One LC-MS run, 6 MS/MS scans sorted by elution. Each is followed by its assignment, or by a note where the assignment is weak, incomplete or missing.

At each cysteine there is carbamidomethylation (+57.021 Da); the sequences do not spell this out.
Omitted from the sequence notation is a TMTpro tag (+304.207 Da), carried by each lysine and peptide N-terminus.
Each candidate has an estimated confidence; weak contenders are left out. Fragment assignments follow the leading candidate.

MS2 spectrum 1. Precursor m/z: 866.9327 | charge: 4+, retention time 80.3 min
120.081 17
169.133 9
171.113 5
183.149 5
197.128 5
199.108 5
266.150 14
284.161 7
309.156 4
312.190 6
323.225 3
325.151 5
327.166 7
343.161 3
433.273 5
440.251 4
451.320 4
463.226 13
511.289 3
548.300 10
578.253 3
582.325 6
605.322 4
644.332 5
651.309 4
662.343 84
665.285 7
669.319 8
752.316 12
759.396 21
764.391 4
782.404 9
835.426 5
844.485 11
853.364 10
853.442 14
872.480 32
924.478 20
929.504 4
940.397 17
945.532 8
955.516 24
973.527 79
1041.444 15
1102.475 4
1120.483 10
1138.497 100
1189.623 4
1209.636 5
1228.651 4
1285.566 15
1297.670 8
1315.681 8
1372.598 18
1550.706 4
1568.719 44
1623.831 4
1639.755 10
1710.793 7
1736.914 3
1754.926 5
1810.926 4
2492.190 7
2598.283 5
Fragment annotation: y12 (1138.497); b4 (662.343); b7 (973.527); y16 (1568.719); b6 (872.480); b7-H2O (955.516); b5 (759.396); y14 (1372.598); y10 (940.397); immonium F (120.081); y11 (1041.444); y13 (1285.566); PVS-H2O internal (266.150); y5 (463.226); y8 (752.316); a6 (844.485); b2 (548.300); y9 (853.364); y12-H2O (1120.483); y17 (1639.755); PV-CO internal (169.133); a7 (945.532); b11-H2O (1297.670); b11 (1315.681); PVS internal (284.161); PTQ internal (327.166); y26 (2492.190); y18 (1710.793); y7 (665.285); PTQLAA internal (582.325); PLT internal (312.190); PV internal (197.128); b4-H2O (644.332); TP internal (199.108); b1 (433.273); TP-CO internal (171.113); b15 (1754.926); b14-H2O (1623.831); PTQL internal (440.251); y16-H2O (1550.706); PTQ-H2O internal (309.156); b10 (1228.651); b3 (605.322); PTQLA internal (511.289); PGTS internal (343.161); b15-H2O (1736.914); y6 (578.253)
Hits:
1. QN[Deamidated]GGPLTPGTSPTQLAAPVSFPTSTSSDSSGGR (near certain, 98%)
Mods: deamidation on N2 | Stretches of unproven order: P8-T10, P12-L15, P18-V19, S29-R33

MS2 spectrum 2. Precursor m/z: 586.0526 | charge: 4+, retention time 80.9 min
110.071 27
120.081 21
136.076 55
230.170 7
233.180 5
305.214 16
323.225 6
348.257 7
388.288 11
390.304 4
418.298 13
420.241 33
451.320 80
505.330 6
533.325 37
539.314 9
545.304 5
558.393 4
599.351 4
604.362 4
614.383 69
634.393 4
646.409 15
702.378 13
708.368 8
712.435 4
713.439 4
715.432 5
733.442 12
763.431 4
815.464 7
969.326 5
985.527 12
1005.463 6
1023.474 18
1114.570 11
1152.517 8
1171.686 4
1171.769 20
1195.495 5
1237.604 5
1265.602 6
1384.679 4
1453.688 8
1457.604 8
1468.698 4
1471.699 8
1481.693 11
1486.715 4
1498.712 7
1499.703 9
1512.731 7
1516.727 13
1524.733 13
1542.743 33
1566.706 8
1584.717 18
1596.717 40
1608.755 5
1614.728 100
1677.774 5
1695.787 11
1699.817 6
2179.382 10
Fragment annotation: b11 (1614.728); y1 (451.320); y2 (614.383); immonium Y (136.076); b11-H2O (1596.717); b2 (533.325); b1 (420.241); immonium H (110.071); immonium F (120.081); tag ion (305.214); b3 (646.409); b6 (985.527); b4 (733.442); y11 (1695.787); b10-H2O (1481.693); b10 (1499.703); b7 (1152.517); y9 (1471.699); y9-H2O (1453.688); b8 (1265.602); a2 (505.330); y11-H2O (1677.774); y10 (1608.755); a8 (1237.604); b4-H2O (715.432)
Hits:
1. DLISHDELFSDIYK and a calcium ion in place of two protons (+37.947 Da), position not fixed by the fragments (very likely, 90%)

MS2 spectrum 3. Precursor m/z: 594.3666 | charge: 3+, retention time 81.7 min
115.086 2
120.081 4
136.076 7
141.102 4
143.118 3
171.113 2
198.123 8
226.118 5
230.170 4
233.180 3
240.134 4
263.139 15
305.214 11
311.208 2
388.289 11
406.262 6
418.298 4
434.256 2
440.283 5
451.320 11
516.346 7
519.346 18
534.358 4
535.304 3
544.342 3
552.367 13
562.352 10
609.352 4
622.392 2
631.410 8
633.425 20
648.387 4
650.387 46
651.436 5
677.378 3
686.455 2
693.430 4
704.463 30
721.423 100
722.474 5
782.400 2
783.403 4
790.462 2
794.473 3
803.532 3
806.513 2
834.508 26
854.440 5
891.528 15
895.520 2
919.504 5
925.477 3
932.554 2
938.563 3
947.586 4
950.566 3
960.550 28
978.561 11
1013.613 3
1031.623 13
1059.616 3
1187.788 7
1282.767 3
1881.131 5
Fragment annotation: nothing assigned
Hits: no peptide assigned

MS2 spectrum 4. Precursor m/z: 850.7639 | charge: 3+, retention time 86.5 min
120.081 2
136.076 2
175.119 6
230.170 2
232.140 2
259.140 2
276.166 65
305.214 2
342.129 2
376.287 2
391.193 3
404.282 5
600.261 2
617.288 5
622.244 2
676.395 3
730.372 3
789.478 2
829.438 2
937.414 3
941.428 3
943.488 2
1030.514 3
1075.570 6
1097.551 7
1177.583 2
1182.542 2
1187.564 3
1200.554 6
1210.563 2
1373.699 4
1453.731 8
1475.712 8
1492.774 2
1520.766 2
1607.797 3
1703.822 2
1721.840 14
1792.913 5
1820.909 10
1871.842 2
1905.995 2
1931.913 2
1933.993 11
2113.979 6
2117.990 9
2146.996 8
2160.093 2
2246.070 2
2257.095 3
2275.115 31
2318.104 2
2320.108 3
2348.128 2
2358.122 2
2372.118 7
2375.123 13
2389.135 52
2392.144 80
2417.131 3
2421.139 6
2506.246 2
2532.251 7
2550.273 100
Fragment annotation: p (2550.273); y2 (276.166); b18 (2275.115); b13 (1721.840); b15 (1933.993); b14 (1820.909); y12 (1453.731); y19 (2146.996); b8 (1097.551); y1 (175.119); b1 (404.282); y5 (617.288); a14 (1792.913); b10 (1373.699); b18-H2O (2257.095); y6 (730.372); y9 (1030.514); b12 (1607.797); y3 (391.193); b4 (676.395); b5 (789.478); a1 (376.287); b17 (2160.093); immonium Y (136.076); y5-NH3 (600.261); b13-H2O (1703.822); y2-NH3 (259.140); y10 (1177.583); b11 (1520.766); PED internal (342.129); immonium F (120.081); y7 (829.438); y8 (943.488); y17 (1931.913); tag ion (305.214); a15 (1905.995); a11 (1492.774)
Hits:
1. VSQGLNGDLYFSNVLPEDTR and a sodium ion in place of a proton (+21.982 Da), position not fixed by the fragments (very likely, 90%)

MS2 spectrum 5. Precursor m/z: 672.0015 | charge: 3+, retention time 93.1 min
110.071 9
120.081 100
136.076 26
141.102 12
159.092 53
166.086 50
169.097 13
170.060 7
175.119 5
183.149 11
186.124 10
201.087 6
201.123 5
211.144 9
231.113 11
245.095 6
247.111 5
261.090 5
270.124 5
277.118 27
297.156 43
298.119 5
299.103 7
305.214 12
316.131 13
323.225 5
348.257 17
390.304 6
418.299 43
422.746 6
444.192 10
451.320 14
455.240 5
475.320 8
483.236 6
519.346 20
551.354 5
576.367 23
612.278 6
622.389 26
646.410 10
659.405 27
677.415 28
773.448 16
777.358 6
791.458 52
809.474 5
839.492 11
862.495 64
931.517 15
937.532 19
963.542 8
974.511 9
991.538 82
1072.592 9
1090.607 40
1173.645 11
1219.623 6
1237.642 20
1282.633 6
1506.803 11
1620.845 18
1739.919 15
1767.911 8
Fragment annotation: immonium F (120.081); b7 (991.538); b6 (862.495); immonium W (159.092); b5 (791.458); y1 (166.086); PAQ internal (297.156); b1 (418.299); b8 (1090.607); b4 (677.415); y2-H2O (277.118); b4-H2O (659.405); b3 (576.367); b9 (1237.642); b2 (519.346); b5-H2O (773.448); WE internal (316.131); PA internal (169.097); tag ion (305.214); PA-CO internal (141.102); b9-CH4SO (1173.645); M[Oxidation]PAQ internal (444.192); b7-NH3 (974.511); b8-H2O (1072.592); a7 (963.542); PAQW internal (483.236); a1 (390.304); AE internal (201.087); PAQWE internal (612.278); M[Oxidation]P internal (245.095); b9-H2O (1219.623); y6 (777.358); VM[Oxidation] internal (247.111); WE-H2O internal (298.119)
Hits:
1. ITGTNAEVM[Oxidation]PAQWEF (near certain, 99%)
Mods: oxidation on M9 | Stretches of unproven order: P10-E14

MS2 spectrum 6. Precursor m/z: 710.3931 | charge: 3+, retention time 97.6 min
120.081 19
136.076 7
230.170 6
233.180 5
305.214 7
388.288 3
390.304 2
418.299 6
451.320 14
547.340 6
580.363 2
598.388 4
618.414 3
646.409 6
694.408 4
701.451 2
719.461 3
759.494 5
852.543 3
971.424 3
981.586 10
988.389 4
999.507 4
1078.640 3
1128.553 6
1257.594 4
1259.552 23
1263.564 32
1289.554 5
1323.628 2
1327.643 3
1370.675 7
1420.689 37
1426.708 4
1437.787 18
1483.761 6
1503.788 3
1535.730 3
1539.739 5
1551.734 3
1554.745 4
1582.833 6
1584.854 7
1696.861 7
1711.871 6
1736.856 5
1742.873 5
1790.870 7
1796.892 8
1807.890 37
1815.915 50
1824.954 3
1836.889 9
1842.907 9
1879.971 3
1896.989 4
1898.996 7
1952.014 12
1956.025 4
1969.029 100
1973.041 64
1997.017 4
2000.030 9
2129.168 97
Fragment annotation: p (2129.168); immonium F (120.081); y1 (451.320); tag ion (305.214); y8 (1370.675); immonium Y (136.076); y9 (1483.761); y6 (1128.553); b2 (547.340); y10 (1582.833); y11 (1711.871); b3 (646.409); b1 (418.299); b4 (759.494); y7 (1257.594); y2 (598.388); a3 (618.414); a1 (390.304)
Hits:
1. LEVIIEESYEFK plus a sodium ion in place of a proton (+21.982 Da), site not determined (toss-up, 40%)

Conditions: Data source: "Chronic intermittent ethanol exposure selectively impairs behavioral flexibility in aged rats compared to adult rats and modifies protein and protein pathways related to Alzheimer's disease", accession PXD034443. Organism(s): Rattus norvegicus. Experimental condition: material: hippocampus; time: aged (70 weeks old at start); tmt mix: ethanol gavage and water gavage rats; fraction: 23. Digested with trypsin. What were the spectra measured on? Q Exactive HF.